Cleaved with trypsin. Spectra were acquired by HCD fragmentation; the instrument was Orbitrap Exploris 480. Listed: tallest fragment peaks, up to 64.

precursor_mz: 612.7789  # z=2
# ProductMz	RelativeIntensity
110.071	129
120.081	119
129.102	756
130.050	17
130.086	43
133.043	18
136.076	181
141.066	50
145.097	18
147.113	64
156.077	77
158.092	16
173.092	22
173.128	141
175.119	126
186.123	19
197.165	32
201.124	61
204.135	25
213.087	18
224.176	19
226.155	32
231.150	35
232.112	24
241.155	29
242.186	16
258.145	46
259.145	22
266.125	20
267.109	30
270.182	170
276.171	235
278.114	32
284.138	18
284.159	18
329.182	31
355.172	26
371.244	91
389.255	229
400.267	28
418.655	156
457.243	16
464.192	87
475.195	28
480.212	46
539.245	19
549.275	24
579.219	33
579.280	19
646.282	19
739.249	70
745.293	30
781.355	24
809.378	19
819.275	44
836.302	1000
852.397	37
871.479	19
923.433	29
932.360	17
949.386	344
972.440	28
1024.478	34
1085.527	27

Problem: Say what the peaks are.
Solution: 836.302 is y6; 949.386 is y7; 276.171 is b2; 389.255 is b3; 418.655 is y6^2+; 175.119 is y1; 120.081 is immonium F; 371.244 is b3-18; 464.192 is y3; 739.249 is y5; 819.275 is y6-17; 579.219 is y4; 475.195 is y7^2+; 259.145 is b2-17; 539.245 is y8^2+; 133.043 is immonium C(cam); 932.360 is y7-17; 242.186 is internal KL; 158.092 is y1-17

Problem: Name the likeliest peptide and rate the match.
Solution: FKLPC[Carbamidomethyl]DC[Carbamidomethyl]ER [0.99]

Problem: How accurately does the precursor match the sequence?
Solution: That is an error of +0.4 ppm, since the calculated m/z is 612.7786.

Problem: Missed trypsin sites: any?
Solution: Count: 1. Location: after K2.

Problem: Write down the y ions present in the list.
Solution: y1, y3, y4, y5, y6, y7 and y8.

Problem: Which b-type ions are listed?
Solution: b2 and b3.